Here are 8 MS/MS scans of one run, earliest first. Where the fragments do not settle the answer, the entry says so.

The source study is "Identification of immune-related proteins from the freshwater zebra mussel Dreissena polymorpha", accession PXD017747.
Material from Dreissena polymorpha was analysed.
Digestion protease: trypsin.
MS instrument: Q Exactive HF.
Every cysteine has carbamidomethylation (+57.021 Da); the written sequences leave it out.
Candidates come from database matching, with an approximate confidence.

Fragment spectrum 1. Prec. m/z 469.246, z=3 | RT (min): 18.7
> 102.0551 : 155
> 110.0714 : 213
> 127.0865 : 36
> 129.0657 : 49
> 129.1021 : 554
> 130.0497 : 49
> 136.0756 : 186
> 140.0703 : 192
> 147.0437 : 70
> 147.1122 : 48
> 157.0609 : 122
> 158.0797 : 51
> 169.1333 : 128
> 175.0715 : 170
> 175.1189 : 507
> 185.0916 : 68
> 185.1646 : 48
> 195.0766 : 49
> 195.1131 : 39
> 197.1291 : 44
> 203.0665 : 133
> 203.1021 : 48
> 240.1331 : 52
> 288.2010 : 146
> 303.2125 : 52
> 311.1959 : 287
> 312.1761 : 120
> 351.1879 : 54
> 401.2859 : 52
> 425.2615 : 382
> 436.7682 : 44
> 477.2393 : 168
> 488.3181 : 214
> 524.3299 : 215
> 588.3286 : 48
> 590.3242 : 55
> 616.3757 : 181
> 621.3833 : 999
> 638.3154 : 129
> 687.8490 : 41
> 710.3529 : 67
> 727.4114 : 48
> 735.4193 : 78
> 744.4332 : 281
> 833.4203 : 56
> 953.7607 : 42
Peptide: ETSSEKQQSIIR 99%
PTMs: none
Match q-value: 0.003
Stretches of unproven order: E1-E5
Annotation: 102.0551 [a(1)], 175.1189 [y(1)], 203.1021 [a(2)], 288.2010 [y(2)], 401.2859 [y(3)], 436.7682 [y(7)++], 488.3181 [y(4)], 616.3757 [y(5)], 727.4114 [y(6)-NH3], 744.4332 [y(6)]
Another precursor seems to contribute: DSNPVIHR, charge 2, m/z 469.25; its peaks: 203.0665 [b(2)], 312.1761 [y(2)], 425.2615 [y(3)], 524.3299 [y(4)], 621.3833 [y(5)], 735.4193 [y(6)]

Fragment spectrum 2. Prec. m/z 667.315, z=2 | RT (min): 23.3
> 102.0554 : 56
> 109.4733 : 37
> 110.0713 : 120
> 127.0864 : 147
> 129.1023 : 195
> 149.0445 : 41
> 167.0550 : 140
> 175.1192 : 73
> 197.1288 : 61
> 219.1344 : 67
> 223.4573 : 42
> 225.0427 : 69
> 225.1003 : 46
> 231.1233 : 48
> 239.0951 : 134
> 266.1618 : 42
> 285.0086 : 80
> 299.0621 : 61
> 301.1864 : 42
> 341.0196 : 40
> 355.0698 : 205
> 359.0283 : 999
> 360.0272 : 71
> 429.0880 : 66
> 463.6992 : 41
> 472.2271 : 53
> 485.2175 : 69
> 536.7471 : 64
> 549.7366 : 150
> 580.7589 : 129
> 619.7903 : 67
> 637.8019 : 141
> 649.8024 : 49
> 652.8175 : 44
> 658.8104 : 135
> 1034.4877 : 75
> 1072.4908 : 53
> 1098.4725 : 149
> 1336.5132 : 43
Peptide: no confident match

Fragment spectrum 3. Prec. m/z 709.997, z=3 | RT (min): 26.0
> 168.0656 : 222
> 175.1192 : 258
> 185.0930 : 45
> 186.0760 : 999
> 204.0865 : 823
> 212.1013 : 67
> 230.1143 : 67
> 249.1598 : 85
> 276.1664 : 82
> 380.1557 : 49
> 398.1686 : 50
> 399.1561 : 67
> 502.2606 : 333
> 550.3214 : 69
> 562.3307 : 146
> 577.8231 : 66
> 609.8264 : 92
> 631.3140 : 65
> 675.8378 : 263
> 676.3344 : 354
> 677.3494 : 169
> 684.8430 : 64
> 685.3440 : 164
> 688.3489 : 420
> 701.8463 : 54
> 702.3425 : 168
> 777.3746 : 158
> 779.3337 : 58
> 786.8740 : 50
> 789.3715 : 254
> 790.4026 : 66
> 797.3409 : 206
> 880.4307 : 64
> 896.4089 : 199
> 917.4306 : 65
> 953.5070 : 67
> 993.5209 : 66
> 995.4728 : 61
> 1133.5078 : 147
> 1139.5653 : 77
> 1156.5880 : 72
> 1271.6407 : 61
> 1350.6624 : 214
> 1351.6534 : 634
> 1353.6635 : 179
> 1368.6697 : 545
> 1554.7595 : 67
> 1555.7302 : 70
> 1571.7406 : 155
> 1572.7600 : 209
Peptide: ATEHETQVVSEQSAEPETR 99%
PTMs: none
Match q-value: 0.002
Stretches of unproven order: A1-Q7, S10-E11, A14-E15, P16-E17
Annotation: 175.1192 [y(1)], 276.1664 [y(2)], 502.2606 [y(4)], 702.3425 [y(6)], 779.3337 [b(7)-H2O], 789.3715 [y(7)], 797.3409 [b(7)], 896.4089 [b(8)], 917.4306 [y(8)], 995.4728 [b(9)], 1133.5078 [y(10)]

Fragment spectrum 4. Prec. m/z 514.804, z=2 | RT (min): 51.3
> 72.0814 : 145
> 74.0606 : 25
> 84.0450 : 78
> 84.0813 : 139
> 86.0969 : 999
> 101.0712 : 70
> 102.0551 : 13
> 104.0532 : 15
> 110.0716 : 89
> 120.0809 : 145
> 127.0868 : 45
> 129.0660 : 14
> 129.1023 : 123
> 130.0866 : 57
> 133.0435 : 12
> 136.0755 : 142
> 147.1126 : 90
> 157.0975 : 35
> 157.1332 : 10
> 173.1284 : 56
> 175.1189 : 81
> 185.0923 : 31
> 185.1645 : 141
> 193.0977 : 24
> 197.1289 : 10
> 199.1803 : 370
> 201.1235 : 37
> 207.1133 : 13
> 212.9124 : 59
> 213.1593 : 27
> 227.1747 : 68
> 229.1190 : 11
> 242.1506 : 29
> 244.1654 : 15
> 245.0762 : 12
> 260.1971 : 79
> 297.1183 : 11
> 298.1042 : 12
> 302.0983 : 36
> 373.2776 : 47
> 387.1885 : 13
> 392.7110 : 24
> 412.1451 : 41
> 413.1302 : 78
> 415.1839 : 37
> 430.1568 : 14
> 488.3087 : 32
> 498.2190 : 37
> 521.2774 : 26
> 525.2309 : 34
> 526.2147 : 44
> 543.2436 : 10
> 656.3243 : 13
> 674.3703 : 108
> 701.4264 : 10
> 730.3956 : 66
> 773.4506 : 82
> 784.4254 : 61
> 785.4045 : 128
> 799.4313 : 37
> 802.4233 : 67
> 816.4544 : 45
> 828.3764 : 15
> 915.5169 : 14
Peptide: IIQGEDLLK 98%
PTMs: none
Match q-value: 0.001
Stretches of unproven order: G4-E5
Annotation: 84.0450 [Imm-E-H2O], 84.0813 [Imm-K-NH3], 86.0969 [Imm-L/I], 101.0712 [Imm-Q], 102.0551 [Imm-E], 129.1023 [y(1)-H2O], 130.0866 [y(1)-NH3], 147.1126 [y(1)], 199.1803 [a(2)], 201.1235 [internal DL-CO], 227.1747 [b(2)], 229.1190 [internal DL], 242.1506 [internal IQ], 245.0762 [internal ED], 260.1971 [y(2)], 302.0983 [internal GED], 373.2776 [y(3)], 392.7110 [y(7)-H2O++], 415.1839 [internal GEDL], 430.1568 [internal QGED], 488.3087 [y(4)], 656.3243 [b(6)], 674.3703 [y(6)], 784.4254 [y(7)-H2O], 785.4045 [y(7)-NH3], 802.4233 [y(7)], 915.5169 [y(8)]

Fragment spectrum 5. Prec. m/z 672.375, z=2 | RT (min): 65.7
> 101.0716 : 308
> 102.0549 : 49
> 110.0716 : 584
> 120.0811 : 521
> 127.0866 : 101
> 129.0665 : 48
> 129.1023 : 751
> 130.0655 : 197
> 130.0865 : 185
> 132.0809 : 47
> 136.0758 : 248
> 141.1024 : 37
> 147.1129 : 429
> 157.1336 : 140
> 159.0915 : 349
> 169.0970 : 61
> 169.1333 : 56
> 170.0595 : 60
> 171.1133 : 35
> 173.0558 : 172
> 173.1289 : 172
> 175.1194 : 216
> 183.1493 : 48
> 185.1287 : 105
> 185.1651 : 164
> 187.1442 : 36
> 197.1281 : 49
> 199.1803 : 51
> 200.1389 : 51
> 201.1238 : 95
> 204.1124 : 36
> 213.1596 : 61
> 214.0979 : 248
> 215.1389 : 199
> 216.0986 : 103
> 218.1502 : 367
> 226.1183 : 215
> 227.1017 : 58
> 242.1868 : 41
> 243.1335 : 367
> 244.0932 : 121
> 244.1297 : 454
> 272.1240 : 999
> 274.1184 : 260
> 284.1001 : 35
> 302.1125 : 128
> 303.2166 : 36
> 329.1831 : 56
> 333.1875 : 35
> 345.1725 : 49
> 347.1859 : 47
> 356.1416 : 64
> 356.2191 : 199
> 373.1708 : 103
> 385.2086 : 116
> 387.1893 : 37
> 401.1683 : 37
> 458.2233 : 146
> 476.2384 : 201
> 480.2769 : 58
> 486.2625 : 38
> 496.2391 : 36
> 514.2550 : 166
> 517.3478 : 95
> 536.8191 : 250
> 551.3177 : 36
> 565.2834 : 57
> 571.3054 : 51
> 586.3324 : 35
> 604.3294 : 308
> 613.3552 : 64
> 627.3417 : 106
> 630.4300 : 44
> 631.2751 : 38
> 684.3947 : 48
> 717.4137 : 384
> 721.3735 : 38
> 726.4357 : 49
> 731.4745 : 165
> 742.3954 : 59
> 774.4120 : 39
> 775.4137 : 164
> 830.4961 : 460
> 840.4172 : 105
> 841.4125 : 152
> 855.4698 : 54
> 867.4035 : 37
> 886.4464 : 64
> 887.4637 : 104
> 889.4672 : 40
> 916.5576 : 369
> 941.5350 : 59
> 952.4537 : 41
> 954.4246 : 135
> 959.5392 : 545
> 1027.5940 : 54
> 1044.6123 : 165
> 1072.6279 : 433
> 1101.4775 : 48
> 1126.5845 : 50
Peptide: no reliable match

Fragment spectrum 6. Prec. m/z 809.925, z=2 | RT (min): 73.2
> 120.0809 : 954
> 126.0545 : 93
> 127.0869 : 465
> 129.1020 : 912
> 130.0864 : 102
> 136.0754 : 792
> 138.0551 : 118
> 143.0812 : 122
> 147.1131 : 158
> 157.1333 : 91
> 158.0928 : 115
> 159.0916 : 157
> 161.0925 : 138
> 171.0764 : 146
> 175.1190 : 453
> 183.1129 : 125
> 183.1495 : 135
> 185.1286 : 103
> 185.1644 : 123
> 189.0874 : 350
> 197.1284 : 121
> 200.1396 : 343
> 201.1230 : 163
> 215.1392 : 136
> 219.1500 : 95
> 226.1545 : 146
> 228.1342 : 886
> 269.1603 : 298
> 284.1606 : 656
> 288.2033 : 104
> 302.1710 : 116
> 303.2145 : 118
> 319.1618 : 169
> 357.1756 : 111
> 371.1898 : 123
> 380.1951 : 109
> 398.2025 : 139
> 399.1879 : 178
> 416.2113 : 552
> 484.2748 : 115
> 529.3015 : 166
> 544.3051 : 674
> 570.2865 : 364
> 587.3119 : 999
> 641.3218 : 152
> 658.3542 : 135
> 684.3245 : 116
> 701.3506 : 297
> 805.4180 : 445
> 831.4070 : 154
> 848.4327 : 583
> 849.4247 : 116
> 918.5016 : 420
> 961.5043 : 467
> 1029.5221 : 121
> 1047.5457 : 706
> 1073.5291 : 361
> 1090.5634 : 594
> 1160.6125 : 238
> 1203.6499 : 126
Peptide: no reliable match

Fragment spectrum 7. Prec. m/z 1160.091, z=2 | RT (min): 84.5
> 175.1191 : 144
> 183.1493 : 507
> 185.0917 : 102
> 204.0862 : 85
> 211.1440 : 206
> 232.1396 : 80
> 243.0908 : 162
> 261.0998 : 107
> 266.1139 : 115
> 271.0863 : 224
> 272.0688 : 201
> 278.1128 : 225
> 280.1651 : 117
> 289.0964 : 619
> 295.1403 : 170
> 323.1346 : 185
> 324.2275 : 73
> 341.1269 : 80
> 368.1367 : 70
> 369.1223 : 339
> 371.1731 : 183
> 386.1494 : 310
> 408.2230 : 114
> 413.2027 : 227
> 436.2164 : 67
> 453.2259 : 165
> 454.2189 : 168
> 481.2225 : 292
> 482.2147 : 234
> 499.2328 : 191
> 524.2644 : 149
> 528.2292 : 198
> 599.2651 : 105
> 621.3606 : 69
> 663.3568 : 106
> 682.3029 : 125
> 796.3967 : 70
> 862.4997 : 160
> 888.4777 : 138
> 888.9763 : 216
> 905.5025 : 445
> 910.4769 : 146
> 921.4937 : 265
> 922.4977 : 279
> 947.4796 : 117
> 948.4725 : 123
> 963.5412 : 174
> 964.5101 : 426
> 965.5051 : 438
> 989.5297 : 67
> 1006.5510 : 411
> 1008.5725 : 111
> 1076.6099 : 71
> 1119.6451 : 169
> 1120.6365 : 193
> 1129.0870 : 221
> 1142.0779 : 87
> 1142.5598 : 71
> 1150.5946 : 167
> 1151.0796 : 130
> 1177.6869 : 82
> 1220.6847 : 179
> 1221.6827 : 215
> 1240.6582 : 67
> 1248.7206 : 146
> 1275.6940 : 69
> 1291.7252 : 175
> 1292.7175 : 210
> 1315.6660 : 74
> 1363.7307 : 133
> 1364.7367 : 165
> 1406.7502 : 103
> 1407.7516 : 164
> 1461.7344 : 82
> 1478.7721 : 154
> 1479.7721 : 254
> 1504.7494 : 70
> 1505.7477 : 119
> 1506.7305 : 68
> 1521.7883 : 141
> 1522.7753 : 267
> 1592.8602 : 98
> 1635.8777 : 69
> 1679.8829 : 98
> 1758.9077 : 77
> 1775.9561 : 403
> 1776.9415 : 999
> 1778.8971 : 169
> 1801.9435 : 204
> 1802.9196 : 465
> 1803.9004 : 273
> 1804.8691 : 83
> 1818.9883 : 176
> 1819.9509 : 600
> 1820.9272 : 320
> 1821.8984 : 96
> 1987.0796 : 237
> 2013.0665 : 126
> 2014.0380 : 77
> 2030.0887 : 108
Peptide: no reliable match

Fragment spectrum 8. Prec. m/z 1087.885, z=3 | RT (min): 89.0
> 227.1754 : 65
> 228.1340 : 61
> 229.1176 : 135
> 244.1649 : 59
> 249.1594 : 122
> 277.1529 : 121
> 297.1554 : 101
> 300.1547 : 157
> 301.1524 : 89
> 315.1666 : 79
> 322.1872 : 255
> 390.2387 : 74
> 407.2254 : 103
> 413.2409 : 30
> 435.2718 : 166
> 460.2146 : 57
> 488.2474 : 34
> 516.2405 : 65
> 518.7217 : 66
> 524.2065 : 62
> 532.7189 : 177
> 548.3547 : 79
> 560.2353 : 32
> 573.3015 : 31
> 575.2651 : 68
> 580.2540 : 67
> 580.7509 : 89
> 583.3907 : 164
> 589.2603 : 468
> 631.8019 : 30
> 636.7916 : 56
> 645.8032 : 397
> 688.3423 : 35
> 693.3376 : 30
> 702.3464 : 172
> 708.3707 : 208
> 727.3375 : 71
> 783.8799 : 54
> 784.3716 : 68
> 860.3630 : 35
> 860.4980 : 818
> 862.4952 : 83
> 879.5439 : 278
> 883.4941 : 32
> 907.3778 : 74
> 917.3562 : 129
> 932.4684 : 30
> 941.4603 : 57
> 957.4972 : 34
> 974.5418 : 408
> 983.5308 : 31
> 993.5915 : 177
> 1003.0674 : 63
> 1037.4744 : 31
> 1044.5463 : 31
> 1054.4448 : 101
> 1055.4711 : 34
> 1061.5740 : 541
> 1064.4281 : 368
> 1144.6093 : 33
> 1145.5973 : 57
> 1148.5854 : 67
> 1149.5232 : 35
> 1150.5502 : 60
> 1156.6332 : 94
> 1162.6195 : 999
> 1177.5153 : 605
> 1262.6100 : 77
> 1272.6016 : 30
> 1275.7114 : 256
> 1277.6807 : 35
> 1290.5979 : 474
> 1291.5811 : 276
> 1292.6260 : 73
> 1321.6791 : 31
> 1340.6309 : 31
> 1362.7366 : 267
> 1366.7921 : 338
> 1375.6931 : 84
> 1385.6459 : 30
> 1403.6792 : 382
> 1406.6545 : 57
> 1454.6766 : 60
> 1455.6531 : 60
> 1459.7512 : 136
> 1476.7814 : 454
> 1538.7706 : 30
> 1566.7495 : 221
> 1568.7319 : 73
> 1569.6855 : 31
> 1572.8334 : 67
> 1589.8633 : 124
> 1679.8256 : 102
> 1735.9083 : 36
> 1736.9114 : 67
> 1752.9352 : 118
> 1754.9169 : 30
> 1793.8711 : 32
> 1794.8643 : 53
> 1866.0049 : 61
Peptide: YEMPSDDQGFIILYLNSITSNPTNLIFR 90%
PTMs: none
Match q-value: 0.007
Stretches of unproven order: Y1-I12, P22-N24, F27-R28
Annotation: 297.1554 [internal LNS-H2O], 315.1666 [internal LNS], 322.1872 [y(2)], 390.2387 [internal ILY], 435.2718 [y(3)], 548.3547 [y(4)], 573.3015 [y(10)-NH3++], 860.4980 [y(7)], 974.5418 [y(8)], 1044.5463 [y(9)-NH3], 1061.5740 [y(9)], 1144.6093 [y(10)-H2O], 1145.5973 [y(10)-NH3], 1162.6195 [y(10)], 1275.7114 [y(11)], 1362.7366 [y(12)], 1459.7512 [y(13)-NH3], 1476.7814 [y(13)], 1572.8334 [y(14)-NH3], 1589.8633 [y(14)], 1735.9083 [y(15)-NH3], 1736.9114 [y(15)-NH3 iso1], 1752.9352 [y(15)], 1866.0049 [y(16)]